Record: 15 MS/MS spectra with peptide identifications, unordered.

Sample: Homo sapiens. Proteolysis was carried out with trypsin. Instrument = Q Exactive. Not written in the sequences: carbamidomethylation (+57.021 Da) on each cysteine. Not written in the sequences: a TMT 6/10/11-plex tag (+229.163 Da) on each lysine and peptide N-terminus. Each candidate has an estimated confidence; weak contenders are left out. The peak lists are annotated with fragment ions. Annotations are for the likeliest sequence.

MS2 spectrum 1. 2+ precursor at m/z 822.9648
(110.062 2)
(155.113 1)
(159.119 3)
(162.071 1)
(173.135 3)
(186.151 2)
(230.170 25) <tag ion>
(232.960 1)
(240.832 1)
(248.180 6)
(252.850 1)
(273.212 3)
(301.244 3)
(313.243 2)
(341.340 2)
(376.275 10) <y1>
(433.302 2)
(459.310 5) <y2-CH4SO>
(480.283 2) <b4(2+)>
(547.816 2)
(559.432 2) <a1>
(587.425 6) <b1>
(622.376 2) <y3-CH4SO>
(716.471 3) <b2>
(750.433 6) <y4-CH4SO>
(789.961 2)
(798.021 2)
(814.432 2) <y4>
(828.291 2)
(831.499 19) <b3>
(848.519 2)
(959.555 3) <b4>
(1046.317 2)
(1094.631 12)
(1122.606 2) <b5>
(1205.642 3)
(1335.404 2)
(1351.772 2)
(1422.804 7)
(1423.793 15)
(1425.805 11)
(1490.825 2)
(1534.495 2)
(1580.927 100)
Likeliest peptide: KEDQYM(ox)K
ID confidence: confident
Molecular formula: C64[13C]12H124N13[15N]3O21S
Order taken from the database: none

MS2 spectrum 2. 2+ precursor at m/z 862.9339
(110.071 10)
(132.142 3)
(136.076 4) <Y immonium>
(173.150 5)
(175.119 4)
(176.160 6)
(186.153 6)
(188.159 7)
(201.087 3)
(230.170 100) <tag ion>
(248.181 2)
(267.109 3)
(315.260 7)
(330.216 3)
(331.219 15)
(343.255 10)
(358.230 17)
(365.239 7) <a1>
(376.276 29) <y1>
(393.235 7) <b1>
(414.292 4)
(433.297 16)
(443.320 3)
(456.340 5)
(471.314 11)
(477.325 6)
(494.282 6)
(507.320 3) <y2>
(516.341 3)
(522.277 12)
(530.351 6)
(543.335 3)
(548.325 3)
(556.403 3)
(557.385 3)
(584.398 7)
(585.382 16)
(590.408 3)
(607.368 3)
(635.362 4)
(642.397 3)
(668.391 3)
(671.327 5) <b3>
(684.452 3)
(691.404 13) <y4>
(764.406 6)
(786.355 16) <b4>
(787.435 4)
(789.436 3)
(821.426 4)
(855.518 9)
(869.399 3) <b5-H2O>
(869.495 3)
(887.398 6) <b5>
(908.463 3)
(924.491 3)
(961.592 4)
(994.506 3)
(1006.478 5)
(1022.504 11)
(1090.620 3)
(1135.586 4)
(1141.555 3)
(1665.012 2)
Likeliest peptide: YYDDTFPSMK
ID confidence: confident
Molecular formula: C74[13C]8H119N13[15N]2O23S
Order taken from the database: Y2-D3, P7-S8

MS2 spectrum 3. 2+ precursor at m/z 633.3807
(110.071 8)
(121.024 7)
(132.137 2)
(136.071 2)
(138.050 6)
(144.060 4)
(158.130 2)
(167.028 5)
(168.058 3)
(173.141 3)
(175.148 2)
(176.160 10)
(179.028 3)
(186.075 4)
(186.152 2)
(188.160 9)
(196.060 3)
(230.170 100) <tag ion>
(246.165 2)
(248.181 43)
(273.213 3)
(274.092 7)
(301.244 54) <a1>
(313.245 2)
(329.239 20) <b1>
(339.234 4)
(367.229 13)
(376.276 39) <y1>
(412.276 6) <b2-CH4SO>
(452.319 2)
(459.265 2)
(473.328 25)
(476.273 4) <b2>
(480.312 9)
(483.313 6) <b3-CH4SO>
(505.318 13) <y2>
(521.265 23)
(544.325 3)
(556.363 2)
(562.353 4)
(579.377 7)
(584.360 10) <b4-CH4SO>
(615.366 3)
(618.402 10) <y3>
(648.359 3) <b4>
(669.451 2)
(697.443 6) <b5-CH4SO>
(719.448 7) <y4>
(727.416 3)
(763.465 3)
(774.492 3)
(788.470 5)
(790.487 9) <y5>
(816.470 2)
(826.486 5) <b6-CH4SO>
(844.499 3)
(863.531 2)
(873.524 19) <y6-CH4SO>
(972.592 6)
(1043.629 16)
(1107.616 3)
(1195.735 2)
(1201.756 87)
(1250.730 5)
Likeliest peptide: VM(ox)ATIEK
ID confidence: confident
Molecular formula: C50[13C]8H102N10[15N]2O16S
Order taken from the database: none

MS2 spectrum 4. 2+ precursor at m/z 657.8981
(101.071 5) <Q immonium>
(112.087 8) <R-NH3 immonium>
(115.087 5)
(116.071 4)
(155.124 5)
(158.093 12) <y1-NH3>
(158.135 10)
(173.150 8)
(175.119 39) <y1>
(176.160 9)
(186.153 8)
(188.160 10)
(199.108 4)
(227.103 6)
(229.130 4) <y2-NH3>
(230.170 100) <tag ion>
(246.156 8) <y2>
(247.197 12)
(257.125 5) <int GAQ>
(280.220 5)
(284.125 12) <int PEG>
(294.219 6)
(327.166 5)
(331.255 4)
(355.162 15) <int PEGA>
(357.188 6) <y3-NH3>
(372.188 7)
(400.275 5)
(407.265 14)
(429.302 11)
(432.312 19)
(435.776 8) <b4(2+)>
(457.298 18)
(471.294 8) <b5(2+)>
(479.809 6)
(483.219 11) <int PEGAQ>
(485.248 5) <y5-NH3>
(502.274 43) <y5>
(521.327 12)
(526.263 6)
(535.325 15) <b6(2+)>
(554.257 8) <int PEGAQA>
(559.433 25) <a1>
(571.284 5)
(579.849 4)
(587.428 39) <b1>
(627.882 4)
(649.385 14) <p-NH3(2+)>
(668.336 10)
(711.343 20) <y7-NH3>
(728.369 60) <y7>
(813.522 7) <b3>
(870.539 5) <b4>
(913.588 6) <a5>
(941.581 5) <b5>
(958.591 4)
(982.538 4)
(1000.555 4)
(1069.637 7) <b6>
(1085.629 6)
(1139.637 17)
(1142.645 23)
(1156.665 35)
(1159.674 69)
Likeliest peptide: KPEGAQAR
ID confidence: confident
Molecular formula: C51[13C]8H101N15[15N]2O16
Order taken from the database: P2-E3

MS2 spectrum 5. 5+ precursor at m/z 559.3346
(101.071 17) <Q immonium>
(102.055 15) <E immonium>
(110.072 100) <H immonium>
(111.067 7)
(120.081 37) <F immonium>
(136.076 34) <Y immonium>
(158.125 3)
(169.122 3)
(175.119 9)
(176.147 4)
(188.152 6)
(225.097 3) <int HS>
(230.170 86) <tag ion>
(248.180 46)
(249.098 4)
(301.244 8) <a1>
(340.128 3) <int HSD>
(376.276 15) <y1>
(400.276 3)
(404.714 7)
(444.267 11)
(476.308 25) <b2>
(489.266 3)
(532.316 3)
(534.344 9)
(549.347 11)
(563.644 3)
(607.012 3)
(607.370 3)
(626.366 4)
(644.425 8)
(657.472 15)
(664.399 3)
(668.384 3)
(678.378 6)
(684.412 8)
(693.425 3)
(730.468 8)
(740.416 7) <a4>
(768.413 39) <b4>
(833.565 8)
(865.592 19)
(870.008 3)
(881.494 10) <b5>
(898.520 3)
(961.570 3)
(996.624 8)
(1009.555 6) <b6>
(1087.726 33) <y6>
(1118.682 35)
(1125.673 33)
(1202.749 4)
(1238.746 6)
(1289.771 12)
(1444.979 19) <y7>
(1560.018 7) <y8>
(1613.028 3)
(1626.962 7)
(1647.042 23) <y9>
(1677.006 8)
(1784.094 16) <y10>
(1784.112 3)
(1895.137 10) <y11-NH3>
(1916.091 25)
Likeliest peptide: VFYELQHSDKPVGTKK
ID confidence: confident
Molecular formula: C118[13C]16H214N26[15N]4O33
Order taken from the database: V1-F2, Y3-E4, P11-K15

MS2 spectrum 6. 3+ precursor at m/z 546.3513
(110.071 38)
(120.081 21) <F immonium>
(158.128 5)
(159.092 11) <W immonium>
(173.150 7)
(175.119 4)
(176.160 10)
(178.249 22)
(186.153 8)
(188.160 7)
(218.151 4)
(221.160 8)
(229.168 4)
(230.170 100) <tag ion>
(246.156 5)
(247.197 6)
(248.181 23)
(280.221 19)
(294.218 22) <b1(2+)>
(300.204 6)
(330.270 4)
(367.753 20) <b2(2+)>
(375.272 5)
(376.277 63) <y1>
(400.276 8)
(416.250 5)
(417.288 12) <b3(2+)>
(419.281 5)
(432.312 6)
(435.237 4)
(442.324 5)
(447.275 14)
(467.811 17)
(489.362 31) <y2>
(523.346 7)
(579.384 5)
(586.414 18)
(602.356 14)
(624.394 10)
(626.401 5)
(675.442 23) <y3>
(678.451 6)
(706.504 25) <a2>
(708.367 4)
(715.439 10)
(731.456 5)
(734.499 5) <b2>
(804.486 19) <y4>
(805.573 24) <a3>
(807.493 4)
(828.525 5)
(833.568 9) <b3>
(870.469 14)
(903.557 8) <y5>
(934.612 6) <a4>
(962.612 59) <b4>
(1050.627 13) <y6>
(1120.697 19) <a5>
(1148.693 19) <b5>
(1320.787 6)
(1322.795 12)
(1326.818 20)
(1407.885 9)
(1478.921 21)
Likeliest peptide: KFVEWLK
ID confidence: confident
Molecular formula: C72[13C]12H132N13[15N]3O16
Order taken from the database: none

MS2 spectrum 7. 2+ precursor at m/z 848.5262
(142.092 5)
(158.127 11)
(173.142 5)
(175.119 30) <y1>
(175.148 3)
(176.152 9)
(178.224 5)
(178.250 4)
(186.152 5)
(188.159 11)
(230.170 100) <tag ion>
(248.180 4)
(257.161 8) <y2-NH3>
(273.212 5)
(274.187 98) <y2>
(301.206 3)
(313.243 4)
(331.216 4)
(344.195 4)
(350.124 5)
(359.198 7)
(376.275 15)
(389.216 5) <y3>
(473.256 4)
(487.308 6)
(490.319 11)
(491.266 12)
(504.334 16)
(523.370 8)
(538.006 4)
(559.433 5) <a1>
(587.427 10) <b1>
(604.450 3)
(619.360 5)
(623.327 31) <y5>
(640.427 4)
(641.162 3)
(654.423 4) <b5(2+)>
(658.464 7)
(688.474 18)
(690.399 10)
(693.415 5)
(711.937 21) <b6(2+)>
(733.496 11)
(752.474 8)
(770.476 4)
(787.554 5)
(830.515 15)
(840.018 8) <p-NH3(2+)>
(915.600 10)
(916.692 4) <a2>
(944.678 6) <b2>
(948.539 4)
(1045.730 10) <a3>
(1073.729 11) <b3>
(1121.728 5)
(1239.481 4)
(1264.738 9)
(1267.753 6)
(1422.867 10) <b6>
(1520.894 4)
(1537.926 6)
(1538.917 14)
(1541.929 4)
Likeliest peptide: KKEPHDVR
ID confidence: confident
Molecular formula: C67[13C]12H133N18[15N]3O19
Order taken from the database: P4-H5

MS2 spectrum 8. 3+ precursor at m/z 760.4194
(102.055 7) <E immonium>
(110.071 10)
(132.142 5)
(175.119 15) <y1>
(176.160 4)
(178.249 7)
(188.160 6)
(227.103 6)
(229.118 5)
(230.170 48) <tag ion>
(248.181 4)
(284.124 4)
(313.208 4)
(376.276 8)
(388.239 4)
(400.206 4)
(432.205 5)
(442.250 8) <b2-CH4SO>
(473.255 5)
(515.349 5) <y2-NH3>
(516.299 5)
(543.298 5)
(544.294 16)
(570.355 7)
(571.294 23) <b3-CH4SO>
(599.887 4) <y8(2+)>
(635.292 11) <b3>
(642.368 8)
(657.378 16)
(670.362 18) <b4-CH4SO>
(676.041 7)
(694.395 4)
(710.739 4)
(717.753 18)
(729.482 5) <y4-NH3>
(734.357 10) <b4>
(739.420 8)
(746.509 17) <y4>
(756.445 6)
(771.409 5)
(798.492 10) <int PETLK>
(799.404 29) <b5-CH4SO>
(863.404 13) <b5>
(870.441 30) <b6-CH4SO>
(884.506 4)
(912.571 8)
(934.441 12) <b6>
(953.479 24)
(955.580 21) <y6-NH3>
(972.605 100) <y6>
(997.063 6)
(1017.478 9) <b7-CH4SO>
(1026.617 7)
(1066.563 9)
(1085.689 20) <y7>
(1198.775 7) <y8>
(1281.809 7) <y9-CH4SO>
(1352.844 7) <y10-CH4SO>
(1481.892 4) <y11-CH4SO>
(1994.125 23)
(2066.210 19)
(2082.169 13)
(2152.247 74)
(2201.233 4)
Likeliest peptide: M(ox)EEVEAM(ox)LLPETLKR
ID confidence: confident
Molecular formula: C93[13C]8H173N21[15N]2O31S2
Order taken from the database: M1-E3, P10-E11, T12-K14

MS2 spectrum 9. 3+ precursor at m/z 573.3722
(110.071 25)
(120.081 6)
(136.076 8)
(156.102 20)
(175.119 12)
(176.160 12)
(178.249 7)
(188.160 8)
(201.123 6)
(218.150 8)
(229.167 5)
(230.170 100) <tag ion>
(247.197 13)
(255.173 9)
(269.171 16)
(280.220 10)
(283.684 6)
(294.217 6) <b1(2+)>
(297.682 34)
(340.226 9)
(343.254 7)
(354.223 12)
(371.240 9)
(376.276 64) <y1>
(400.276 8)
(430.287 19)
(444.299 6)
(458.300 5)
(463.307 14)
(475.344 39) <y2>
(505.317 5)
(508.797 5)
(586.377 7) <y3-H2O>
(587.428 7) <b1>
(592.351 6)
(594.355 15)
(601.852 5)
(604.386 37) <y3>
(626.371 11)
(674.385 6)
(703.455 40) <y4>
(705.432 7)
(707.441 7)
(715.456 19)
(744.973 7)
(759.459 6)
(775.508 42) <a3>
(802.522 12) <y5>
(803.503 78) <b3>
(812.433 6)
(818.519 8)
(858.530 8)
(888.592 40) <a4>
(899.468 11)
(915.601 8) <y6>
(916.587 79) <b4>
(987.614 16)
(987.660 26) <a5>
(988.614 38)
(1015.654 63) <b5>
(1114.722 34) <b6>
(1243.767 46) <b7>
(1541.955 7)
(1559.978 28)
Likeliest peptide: KSELVVEVK
ID confidence: confident
Molecular formula: C70[13C]12H143N14[15N]3O21
Order taken from the database: S2-E3

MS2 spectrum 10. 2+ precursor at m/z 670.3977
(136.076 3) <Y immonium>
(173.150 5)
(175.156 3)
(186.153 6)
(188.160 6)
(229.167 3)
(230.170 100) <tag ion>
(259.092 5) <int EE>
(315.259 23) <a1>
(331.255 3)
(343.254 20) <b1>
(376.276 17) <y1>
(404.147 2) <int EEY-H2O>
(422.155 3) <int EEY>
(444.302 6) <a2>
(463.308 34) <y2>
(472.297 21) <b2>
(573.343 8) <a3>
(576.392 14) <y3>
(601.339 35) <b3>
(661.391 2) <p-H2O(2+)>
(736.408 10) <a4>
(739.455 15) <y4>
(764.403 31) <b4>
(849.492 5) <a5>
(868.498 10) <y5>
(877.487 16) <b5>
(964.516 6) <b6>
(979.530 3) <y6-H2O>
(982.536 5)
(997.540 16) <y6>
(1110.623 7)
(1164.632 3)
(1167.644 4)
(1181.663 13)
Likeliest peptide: IEEYISK
ID confidence: fairly confident
Molecular formula: C56[13C]8H104N10[15N]2O18
Order taken from the database: none

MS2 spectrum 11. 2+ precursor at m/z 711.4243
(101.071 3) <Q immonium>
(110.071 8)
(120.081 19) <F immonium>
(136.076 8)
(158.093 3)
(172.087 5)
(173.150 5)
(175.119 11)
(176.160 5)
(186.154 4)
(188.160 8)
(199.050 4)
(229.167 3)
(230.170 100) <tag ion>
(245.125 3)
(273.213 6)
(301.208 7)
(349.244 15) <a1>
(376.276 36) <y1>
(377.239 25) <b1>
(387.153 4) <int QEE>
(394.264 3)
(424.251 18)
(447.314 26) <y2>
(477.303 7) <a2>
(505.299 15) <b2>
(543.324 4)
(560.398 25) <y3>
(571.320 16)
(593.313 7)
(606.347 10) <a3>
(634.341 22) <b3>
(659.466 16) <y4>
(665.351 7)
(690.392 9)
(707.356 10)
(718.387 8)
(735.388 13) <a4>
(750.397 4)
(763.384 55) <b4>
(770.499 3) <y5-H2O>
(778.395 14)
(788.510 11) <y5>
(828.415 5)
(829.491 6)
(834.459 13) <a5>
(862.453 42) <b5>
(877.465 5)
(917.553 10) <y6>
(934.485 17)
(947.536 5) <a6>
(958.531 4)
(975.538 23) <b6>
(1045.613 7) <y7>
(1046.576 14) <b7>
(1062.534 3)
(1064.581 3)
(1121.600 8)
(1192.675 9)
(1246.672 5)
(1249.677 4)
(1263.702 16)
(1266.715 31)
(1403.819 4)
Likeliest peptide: FQEEVLAK
ID confidence: confident
Molecular formula: C60[13C]8H110N12[15N]2O18
Order taken from the database: none

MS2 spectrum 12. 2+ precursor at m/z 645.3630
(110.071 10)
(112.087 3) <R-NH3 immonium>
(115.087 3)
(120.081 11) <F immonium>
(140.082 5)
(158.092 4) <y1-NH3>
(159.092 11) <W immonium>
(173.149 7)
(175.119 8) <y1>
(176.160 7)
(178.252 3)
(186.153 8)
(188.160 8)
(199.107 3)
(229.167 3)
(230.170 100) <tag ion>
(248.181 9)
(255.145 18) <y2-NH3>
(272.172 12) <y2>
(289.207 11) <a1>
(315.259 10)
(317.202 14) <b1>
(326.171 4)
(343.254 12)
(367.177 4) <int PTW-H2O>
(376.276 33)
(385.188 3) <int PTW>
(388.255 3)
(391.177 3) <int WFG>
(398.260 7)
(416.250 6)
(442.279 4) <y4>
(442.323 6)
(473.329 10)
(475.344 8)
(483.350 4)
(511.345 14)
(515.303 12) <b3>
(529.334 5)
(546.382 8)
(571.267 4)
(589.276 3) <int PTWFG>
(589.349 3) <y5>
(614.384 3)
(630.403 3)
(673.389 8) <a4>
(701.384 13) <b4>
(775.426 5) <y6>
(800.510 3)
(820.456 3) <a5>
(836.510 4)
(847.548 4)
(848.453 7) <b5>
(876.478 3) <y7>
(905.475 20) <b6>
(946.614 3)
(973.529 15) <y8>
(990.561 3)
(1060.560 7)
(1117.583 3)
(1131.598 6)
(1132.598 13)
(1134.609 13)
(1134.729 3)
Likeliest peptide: SPTWFGIPR
ID confidence: confident
Molecular formula: C59[13C]4H93N14[15N]O14
Order taken from the database: none

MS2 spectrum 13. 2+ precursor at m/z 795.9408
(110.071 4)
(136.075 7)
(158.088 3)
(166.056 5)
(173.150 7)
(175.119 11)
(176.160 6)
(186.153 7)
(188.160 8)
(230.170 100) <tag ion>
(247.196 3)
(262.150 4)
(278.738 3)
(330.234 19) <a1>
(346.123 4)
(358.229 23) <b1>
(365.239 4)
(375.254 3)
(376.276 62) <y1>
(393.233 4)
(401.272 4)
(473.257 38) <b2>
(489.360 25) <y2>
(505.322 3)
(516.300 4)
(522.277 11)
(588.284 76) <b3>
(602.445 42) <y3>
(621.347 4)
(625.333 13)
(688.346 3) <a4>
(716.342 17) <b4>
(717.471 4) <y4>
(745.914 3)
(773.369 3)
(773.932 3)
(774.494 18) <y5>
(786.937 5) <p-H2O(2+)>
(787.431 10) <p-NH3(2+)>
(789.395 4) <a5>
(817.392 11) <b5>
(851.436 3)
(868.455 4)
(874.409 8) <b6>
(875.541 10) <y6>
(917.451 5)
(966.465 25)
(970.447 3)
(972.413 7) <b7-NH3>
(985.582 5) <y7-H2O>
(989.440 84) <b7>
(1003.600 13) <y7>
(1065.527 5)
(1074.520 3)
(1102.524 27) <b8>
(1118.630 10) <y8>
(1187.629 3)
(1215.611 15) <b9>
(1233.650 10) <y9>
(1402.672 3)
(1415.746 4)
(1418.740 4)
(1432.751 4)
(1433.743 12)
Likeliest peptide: QDDQTGDLIK
ID confidence: confident
Molecular formula: C62[13C]8H117N15[15N]2O24
Order taken from the database: none

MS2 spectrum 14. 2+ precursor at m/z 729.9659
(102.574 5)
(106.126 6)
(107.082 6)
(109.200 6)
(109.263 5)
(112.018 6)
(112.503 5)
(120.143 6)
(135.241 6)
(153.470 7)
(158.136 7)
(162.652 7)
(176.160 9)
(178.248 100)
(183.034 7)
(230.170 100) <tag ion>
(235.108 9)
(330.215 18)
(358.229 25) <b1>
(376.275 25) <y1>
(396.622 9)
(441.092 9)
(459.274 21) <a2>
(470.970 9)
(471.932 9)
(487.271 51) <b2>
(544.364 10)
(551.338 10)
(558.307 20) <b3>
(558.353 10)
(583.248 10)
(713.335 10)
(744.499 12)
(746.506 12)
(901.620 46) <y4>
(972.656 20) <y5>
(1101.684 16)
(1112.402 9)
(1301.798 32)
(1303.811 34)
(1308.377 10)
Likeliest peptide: QEAPAKK
ID confidence: fairly confident
Molecular formula: C57[13C]12H118N13[15N]3O17
Order taken from the database: P4-K6

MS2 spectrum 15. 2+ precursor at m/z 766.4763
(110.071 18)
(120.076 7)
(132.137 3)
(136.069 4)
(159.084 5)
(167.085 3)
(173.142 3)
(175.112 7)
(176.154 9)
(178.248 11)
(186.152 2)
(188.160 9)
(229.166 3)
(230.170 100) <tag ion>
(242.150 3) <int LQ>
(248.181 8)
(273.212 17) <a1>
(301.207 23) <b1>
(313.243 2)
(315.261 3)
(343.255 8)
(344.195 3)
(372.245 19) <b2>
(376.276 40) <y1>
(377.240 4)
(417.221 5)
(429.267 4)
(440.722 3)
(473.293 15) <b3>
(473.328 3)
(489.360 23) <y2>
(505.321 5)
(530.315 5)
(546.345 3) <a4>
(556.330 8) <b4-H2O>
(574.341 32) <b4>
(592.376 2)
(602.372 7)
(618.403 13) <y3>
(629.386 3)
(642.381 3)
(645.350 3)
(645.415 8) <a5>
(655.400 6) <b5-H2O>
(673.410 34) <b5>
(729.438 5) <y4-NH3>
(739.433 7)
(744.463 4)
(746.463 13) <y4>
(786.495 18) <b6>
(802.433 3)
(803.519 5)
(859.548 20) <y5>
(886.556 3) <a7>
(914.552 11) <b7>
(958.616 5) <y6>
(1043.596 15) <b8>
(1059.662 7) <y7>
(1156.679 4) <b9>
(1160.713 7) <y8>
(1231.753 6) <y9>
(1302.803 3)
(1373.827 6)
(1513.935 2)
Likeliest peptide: AATTVLQELK
ID confidence: confident
Molecular formula: C63[13C]8H124N14[15N]2O20
Order taken from the database: none